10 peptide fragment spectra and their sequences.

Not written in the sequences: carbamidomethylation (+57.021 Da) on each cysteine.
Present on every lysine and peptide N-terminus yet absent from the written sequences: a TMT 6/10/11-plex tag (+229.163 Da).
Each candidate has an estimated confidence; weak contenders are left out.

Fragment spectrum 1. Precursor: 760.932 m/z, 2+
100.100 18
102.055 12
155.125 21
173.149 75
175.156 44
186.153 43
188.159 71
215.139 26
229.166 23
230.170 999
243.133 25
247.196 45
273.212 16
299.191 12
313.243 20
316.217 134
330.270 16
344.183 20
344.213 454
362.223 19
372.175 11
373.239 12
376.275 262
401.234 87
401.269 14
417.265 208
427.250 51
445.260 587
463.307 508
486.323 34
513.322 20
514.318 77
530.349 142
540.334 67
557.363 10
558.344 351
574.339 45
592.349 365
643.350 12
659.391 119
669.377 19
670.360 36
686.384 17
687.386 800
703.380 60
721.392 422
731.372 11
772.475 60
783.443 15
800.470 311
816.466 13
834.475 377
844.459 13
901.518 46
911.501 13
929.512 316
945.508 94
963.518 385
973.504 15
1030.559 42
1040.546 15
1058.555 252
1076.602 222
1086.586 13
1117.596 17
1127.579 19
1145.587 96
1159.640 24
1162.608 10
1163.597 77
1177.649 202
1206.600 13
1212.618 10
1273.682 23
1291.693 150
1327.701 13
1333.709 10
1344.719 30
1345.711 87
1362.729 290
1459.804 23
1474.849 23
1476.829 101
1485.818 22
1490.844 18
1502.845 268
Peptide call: NTIEIEESK, very high
Theoretical neutral mass: 1519.8499 Da
Explained intensity: 81%
Order not fixed by the main ion series: none
Interpreted peaks: 102.055 immonium E | 215.139 int(TI) | 230.170 intact tag | 243.133 int(IE) | 316.217 a1+ | 344.183 int(TIE) | 344.213 b1+ | 372.175 int(EIE) | 376.275 y1+ | 417.265 a2+ | 427.250 b2-H2O+ | 445.260 b2+ | 463.307 y2+ | 530.349 a3+ | 540.334 b3-H2O+ | 558.344 b3+ | 574.339 y3-H2O+ | 592.349 y3+ | 659.391 a4+ | 669.377 b4-H2O+ | 670.360 b4-NH3+ | 687.386 b4+ | 703.380 y4-H2O+ | 721.392 y4+ | 772.475 a5+ | 783.443 b5-NH3+ | 800.470 b5+ | 816.466 y5-H2O+ | 834.475 y5+ | 901.518 a6+ | 911.501 b6-H2O+ | 929.512 b6+ | 945.508 y6-H2O+ | 963.518 y6+ | 1030.559 a7+ | 1040.546 b7-H2O+ | 1058.555 b7+ | 1076.602 y7+ | 1117.596 a8+ | 1127.579 b8-H2O+ | 1145.587 b8+ | 1159.640 y8-H2O+ | 1177.649 y8+

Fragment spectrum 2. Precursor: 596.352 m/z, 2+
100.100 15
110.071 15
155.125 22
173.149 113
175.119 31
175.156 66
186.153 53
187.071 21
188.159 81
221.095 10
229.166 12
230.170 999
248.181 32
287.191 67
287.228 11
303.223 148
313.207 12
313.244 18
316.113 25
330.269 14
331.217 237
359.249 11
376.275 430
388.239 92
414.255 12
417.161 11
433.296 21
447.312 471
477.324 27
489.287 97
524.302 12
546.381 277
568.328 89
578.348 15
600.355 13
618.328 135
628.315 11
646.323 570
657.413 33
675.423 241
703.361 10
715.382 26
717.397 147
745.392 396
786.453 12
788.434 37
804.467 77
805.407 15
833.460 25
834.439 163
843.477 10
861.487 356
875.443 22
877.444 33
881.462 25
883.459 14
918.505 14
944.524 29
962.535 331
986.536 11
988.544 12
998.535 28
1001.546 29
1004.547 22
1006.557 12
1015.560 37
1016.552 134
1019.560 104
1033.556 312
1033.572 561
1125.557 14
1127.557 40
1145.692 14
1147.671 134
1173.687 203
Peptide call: TGEEVAK, very high
Theoretical neutral mass: 1190.6912 Da
Explained intensity: 60%
Order not fixed by the main ion series: none
Interpreted peaks: 187.071 int(GE) | 230.170 intact tag | 303.223 a1+ | 316.113 int(GEE) | 331.217 b1+ | 359.249 y1-NH3+ | 376.275 y1+ | 388.239 b2+ | 447.312 y2+ | 489.287 a3+ | 546.381 y3+ | 618.328 a4+ | 628.315 b4-H2O+ | 646.323 b4+ | 657.413 y4-H2O+ | 675.423 y4+ | 717.397 a5+ | 745.392 b5+ | 786.453 y5-H2O+ | 804.467 y5+ | 843.477 y6-H2O+ | 861.487 y6+

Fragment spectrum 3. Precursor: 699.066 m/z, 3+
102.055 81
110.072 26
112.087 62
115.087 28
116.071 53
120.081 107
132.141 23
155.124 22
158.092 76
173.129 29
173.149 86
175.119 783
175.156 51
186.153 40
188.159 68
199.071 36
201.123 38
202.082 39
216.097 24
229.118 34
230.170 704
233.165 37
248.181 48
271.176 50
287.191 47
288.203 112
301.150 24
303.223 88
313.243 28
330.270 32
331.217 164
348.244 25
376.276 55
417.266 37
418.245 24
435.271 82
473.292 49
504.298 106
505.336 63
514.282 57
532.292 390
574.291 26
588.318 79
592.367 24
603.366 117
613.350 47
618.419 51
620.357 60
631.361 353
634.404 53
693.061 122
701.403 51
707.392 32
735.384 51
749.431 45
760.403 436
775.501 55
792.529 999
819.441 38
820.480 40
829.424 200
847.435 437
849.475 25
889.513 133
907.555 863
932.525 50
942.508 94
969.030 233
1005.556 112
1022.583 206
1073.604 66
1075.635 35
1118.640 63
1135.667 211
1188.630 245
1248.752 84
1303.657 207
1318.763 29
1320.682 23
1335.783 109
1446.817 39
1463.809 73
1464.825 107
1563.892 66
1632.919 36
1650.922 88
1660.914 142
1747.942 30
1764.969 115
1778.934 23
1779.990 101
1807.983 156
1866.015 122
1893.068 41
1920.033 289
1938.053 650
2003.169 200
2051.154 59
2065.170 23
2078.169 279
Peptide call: TNSVESLLDDKFIR, very high
Theoretical neutral mass: 2094.1727 Da
Explained intensity: 75%
From protein: Probable glycine dehydrogenase (decarboxylating) subunit 2 (gcvPB, P64219)
Species: Staphylococcus aureus
Order not fixed by the main ion series: none
Interpreted peaks: 102.055 immonium E | 112.087 immonium R-NH3 | 120.081 immonium F | 158.092 y1-NH3+ | 173.129 int(SL-CO) | 175.119 y1+ | 201.123 int(SL) | 202.082 int(NS) | 229.118 int(VE) | 230.170 intact tag | 271.176 y2-NH3+ | 288.203 y2+ | 301.150 int(NSV) | 303.223 a1+ | 331.217 b1+ | 417.266 a2+ | 418.245 y3-NH3+ | 435.271 y3+ | 473.292 int(DK) | 504.298 a3+ | 505.336 int(KF) | 514.282 b3-H2O+ | 532.292 b3+ | 588.318 int(DDK) | 603.366 a4+ | 613.350 b4-H2O+ | 618.419 int(KFI) | 620.357 int(DKF) | 631.361 b4+ | 693.061 precursor-H2O+++ | 701.403 int(LDDK) | 735.384 int(DDKF) | 760.403 b5+ | 775.501 y4-NH3+ | 792.529 y4+ | 819.441 a6+ | 829.424 b6-H2O+ | 847.435 b6+ | 907.555 y5+ | 942.508 b7-H2O+ | 1005.556 y6-NH3+ | 1022.583 y6+ | 1073.604 b8+ | 1118.640 y7-NH3+ | 1135.667 y7+ | 1188.630 b9+ | 1248.752 y8+ | 1303.657 b10+ | 1318.763 y9-NH3+ | 1335.783 y9+ | 1446.817 y10-H2O+ | 1464.825 y10+ | 1563.892 y11+ | 1632.919 y12-H2O+ | 1650.922 y12+ | 1660.914 b11+ | 1747.942 y13-NH3+ | 1764.969 y13+ | 1779.990 a12+ | 1807.983 b12+

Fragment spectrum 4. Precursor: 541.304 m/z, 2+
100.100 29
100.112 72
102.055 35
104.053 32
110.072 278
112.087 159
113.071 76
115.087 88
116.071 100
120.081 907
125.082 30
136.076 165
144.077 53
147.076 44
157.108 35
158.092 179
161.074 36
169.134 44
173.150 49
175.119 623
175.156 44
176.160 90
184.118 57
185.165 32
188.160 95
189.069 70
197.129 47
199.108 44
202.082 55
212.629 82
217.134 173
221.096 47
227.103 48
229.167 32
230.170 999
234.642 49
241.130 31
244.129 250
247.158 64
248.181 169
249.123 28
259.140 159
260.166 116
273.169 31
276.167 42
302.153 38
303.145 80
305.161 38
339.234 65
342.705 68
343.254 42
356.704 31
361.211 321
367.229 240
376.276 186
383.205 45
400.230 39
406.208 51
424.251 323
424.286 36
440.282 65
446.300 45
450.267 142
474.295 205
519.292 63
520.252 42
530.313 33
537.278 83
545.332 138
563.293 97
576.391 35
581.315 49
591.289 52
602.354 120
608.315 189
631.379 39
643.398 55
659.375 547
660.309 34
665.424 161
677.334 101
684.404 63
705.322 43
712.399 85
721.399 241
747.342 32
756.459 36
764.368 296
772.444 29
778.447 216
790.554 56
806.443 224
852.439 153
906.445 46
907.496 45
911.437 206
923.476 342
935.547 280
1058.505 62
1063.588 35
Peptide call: MIAGGFTR, very high
Theoretical neutral mass: 1080.5953 Da
Explained intensity: 46%
Order not fixed by the main ion series: none
Interpreted peaks: 104.053 immonium M | 112.087 immonium R-NH3 | 120.081 immonium F | 157.108 y1-H2O+ | 158.092 y1-NH3+ | 175.119 y1+ | 230.170 intact tag | 259.140 y2-NH3+ | 276.167 y2+ | 361.211 b1+ | 406.208 y3-NH3+ | 446.300 a2+ | 474.295 b2+ | 520.252 y5-NH3+ | 537.278 y5+ | 545.332 b3+ | 591.289 y6-NH3+ | 602.354 b4+ | 608.315 y6+ | 631.379 a5+ | 659.375 b5+ | 721.399 y7+ | 778.447 a6+ | 806.443 b6+ | 907.496 b7+

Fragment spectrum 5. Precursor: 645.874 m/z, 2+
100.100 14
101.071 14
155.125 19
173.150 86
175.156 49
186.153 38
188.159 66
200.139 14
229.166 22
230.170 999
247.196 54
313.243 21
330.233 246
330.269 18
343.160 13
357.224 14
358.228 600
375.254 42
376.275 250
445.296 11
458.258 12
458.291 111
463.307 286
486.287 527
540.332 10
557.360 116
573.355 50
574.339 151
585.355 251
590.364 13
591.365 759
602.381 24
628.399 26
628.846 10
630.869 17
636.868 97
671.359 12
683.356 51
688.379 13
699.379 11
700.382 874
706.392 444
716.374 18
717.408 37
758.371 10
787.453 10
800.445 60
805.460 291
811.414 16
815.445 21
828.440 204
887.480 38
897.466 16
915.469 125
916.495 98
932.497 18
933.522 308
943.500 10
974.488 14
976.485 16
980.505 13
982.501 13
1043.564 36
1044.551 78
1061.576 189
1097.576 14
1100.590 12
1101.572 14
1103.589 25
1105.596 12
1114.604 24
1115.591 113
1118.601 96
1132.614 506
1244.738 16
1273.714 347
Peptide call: QQVDQSK, very high
Theoretical neutral mass: 1289.7345 Da
Explained intensity: 76%
Order not fixed by the main ion series: none
Interpreted peaks: 101.071 immonium Q | 230.170 intact tag | 330.233 a1+ | 343.160 int(QVD) | 358.228 b1+ | 376.275 y1+ | 445.296 y2-H2O+ | 458.258 y6-H2O++ | 458.291 a2+ | 463.307 y2+ | 486.287 b2+ | 557.360 a3+ | 573.355 y3-H2O+ | 574.339 y3-NH3+ | 585.355 b3+ | 591.365 y3+ | 636.868 precursor-H2O++ | 683.356 b4-NH3+ | 688.379 y4-H2O+ | 700.382 b4+ | 706.392 y4+ | 787.453 y5-H2O+ | 800.445 a5+ | 805.460 y5+ | 811.414 b5-NH3+ | 828.440 b5+ | 887.480 a6+ | 897.466 b6-H2O+ | 915.469 b6+ | 916.495 y6-NH3+ | 933.522 y6+

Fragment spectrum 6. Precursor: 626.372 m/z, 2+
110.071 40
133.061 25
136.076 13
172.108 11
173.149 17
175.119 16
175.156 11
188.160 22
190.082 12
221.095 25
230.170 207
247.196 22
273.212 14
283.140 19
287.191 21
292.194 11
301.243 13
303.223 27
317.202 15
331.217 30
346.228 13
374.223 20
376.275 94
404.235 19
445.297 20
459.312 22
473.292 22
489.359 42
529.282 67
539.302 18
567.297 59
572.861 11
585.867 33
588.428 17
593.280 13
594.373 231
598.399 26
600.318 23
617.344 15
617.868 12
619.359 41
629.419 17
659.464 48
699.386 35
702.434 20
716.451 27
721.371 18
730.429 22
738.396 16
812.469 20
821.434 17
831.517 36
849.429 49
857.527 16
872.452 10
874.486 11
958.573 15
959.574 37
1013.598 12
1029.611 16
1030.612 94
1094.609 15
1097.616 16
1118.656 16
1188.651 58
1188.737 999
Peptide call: TM[+15.9949]DAVIK, high
Theoretical neutral mass: 1250.7310 Da
Explained intensity: 29%
Order not fixed by the main ion series: M2-D3
Interpreted peaks: 230.170 intact tag | 303.223 a1+ | 331.217 b1+ | 376.275 y1+ | 489.359 y2+ | 529.282 b3-CH4SO+ | 588.428 y3+ | 593.280 b3+ | 594.373 precursor-CH4SO++ | 600.318 b4-CH4SO+ | 659.464 y4+ | 699.386 b5-CH4SO+ | 812.469 b6-CH4SO+ | 857.527 y6-CH4SO+

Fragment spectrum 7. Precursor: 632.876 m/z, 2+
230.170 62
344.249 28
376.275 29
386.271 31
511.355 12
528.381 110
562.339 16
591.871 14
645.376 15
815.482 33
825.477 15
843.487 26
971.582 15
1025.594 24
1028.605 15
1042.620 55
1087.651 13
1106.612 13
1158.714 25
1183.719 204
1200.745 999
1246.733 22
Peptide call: RAVM[+15.9949]GEK, high
Theoretical neutral mass: 1263.7375 Da
Explained intensity: 18%
From protein: Uridylate kinase (pyrH, P65935)
Species: Staphylococcus aureus
Order not fixed by the main ion series: A2-M4, G5-E6
Interpreted peaks: 230.170 intact tag | 376.275 y1+ | 386.271 b1+ | 528.381 a3+ | 562.339 y3+ | 645.376 y4-CH4SO+ | 815.482 y6-CH4SO+ | 825.477 b6-CH4SO+

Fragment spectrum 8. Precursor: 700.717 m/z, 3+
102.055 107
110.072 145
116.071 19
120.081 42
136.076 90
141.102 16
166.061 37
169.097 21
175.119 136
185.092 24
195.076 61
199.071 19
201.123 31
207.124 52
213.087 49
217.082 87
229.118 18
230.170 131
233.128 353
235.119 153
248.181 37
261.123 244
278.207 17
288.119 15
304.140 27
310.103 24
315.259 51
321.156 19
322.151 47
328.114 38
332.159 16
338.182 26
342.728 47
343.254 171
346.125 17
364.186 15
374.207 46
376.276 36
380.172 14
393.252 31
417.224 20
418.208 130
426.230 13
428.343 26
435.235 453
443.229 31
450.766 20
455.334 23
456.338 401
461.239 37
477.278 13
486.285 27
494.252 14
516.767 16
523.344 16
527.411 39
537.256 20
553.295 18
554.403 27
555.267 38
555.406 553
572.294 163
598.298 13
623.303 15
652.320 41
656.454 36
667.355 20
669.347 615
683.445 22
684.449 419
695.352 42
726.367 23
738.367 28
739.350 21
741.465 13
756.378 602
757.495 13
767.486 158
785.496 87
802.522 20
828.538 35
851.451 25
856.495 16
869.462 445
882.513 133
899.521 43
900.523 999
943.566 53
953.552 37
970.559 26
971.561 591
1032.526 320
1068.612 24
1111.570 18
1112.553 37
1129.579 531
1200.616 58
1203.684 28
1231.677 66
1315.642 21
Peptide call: LLVETDAPYLSPHPYR, very high
Theoretical neutral mass: 2099.1254 Da
Explained intensity: 91%
Order not fixed by the main ion series: none
Interpreted peaks: 102.055 immonium E | 110.072 immonium H | 136.076 immonium Y | 141.102 int(AP-CO) | 169.097 int(AP) | 175.119 y1+ | 185.092 int(SP) | 199.071 int(TD-H2O) | 201.123 int(LS) | 207.124 int(PH-CO) | 217.082 int(TD) | 229.118 int(VE) | 230.170 intact tag | 233.128 int(PY-CO) | 235.119 int(PH) | 261.123 int(PY) | 288.119 int(TDA) | 304.140 int(SPH-H2O) | 315.259 a1+ | 321.156 y2-NH3+ | 322.151 int(SPH) | 328.114 int(ETD-H2O) | 332.159 int(APY) | 338.182 y2+ | 343.254 b1+ | 346.125 int(ETD) | 364.186 int(YLS) | 374.207 int(PYL) | 417.224 y3-H2O+ | 418.208 y3-NH3+ | 426.230 y7-H2O++ | 428.343 a2+ | 435.235 y3+ | 456.338 b2+ | 461.239 int(PYLS) | 516.767 y8++ | 527.411 a3+ | 555.267 y4-NH3+ | 555.406 b3+ | 572.294 y4+ | 652.320 y5-NH3+ | 656.454 a4+ | 669.347 y5+ | 684.449 b4+ | 695.352 int(PYLSPH) | 738.367 y6-H2O+ | 739.350 y6-NH3+ | 756.378 y6+ | 767.486 b5-H2O+ | 785.496 b5+ | 851.451 y7-H2O+ | 869.462 y7+ | 882.513 b6-H2O+ | 900.523 b6+ | 943.566 a7+ | 953.552 b7-H2O+ | 971.561 b7+ | 1032.526 y8+ | 1068.612 b8+ | 1111.570 y9-H2O+ | 1112.553 y9-NH3+ | 1129.579 y9+ | 1200.616 y10+ | 1203.684 a9+ | 1231.677 b9+ | 1315.642 y11+

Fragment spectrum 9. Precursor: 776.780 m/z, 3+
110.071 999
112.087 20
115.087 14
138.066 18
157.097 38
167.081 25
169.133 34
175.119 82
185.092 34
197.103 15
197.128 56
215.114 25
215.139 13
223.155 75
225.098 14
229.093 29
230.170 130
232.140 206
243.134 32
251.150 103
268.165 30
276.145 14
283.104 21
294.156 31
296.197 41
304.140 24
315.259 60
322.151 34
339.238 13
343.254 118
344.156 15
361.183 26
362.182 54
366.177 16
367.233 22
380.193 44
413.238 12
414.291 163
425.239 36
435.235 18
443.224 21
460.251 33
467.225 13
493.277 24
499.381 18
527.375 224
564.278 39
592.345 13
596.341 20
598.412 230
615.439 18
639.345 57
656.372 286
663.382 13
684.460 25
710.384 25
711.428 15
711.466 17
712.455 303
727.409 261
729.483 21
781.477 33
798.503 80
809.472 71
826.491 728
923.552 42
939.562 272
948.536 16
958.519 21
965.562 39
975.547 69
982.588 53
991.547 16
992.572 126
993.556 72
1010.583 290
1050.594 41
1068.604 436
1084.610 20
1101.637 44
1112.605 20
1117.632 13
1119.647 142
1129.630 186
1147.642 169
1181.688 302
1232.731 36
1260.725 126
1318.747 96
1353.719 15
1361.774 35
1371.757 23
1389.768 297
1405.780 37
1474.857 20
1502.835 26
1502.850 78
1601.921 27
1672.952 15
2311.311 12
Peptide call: IALANNPSHLEIVAPVVEGR, very high
Theoretical neutral mass: 2327.3164 Da
Explained intensity: 93%
Order not fixed by the main ion series: P15-V16
Interpreted peaks: 110.071 immonium H | 112.087 immonium R-NH3 | 157.097 int(PS-CO) | 167.081 int(PS-H2O) | 169.133 int(PV-CO) | 175.119 y1+ | 185.092 int(PS) | 197.103 int(SH-CO) | 197.128 int(PV) | 215.114 y2-NH3+ | 215.139 int(LE-CO) | 223.155 int(HL-CO) | 225.098 int(SH) | 229.093 int(NN) | 230.170 intact tag | 232.140 y2+ | 243.134 int(LE) | 251.150 int(HL) | 268.165 int(VAP) | 296.197 int(PVV) | 304.140 int(PSH-H2O) | 315.259 a1+ | 322.151 int(PSH) | 343.254 b1+ | 344.156 y3-NH3+ | 361.183 y3+ | 362.182 int(HLE-H2O) | 367.233 int(VAPV) | 380.193 int(HLE) | 413.238 int(EIVA) | 414.291 b2+ | 425.239 int(PVVE) | 435.235 int(PSHL) | 443.224 y4-NH3+ | 460.251 y4+ | 467.225 int(SHLE) | 493.277 int(HLEI) | 499.381 a3+ | 527.375 b3+ | 564.278 int(PSHLE) | 598.412 b4+ | 639.345 y6-NH3+ | 656.372 y6+ | 684.460 a5+ | 710.384 y7-NH3+ | 712.455 b5+ | 727.409 y7+ | 798.503 a6+ | 809.472 b6-NH3+ | 826.491 b6+ | 923.552 b7+ | 939.562 y9+ | 982.588 a8+ | 992.572 b8-H2O+ | 1010.583 b8+ | 1050.594 y10-H2O+ | 1068.604 y10+ | 1119.647 a9+ | 1129.630 b9-H2O+ | 1147.642 b9+ | 1181.688 y11+ | 1232.731 a10+ | 1260.725 b10+ | 1318.747 y12+ | 1361.774 a11+ | 1371.757 b11-H2O+ | 1389.768 b11+ | 1405.780 y13+ | 1474.857 a12+ | 1502.835 y14+ | 1502.850 b12+ | 1601.921 b13+ | 1672.952 b14+

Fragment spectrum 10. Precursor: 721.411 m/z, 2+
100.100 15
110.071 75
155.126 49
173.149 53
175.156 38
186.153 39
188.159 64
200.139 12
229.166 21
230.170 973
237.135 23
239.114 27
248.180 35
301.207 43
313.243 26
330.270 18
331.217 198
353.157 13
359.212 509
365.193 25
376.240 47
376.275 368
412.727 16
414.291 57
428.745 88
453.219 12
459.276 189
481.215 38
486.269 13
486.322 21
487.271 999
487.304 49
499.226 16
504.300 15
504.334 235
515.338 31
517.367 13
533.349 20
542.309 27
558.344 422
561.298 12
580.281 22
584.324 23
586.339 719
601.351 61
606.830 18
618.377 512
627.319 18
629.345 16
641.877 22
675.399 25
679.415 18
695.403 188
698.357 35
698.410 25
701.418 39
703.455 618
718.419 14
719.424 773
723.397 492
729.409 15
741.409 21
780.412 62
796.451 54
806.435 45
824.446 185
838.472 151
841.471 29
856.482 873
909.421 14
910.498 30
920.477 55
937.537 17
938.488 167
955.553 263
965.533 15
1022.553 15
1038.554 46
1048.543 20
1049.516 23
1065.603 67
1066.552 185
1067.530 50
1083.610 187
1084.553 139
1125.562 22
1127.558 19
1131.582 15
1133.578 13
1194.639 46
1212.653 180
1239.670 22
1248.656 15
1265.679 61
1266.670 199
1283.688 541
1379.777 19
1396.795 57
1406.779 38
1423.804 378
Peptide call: EQVHTNQK, very high
Theoretical neutral mass: 1440.8091 Da
Explained intensity: 73%
Order not fixed by the main ion series: none
Interpreted peaks: 110.071 immonium H | 230.170 intact tag | 237.135 int(VH) | 239.114 int(HT) | 331.217 a1+ | 353.157 int(HTN) | 359.212 b1+ | 365.193 int(QVH) | 376.275 y1+ | 412.727 b5++ | 428.745 y5++ | 459.276 a2+ | 481.215 int(HTNQ) | 486.322 y2-H2O+ | 487.271 b2+ | 487.304 y2-NH3+ | 504.334 y2+ | 542.309 y7++ | 558.344 a3+ | 586.339 b3+ | 601.351 y3-NH3+ | 618.377 y3+ | 695.403 a4+ | 701.418 y4-H2O+ | 719.424 y4+ | 723.397 b4+ | 796.451 a5+ | 806.435 b5-H2O+ | 824.446 b5+ | 838.472 y5-H2O+ | 856.482 y5+ | 910.498 a6+ | 920.477 b6-H2O+ | 937.537 y6-H2O+ | 938.488 b6+ | 955.553 y6+ | 1038.554 a7+ | 1048.543 b7-H2O+ | 1049.516 b7-NH3+ | 1065.603 y7-H2O+ | 1066.552 b7+ | 1083.610 y7+

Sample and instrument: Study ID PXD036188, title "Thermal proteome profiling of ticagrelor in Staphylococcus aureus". The material is from Staphylococcus aureus. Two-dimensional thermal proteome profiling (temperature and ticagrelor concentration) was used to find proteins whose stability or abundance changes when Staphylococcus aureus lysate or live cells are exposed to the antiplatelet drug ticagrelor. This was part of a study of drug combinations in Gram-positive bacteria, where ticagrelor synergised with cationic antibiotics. Cells or lysate treated with ticagrelor doses, heated across a temperature range; soluble protein collected, processed by modified SP3, trypsin-digested, TMT-labelled, analysed by shotgun LC-MS/MS on a Q Exactive Orbitrap. Protease: trypsin. The instrument in this experiment was Q Exactive.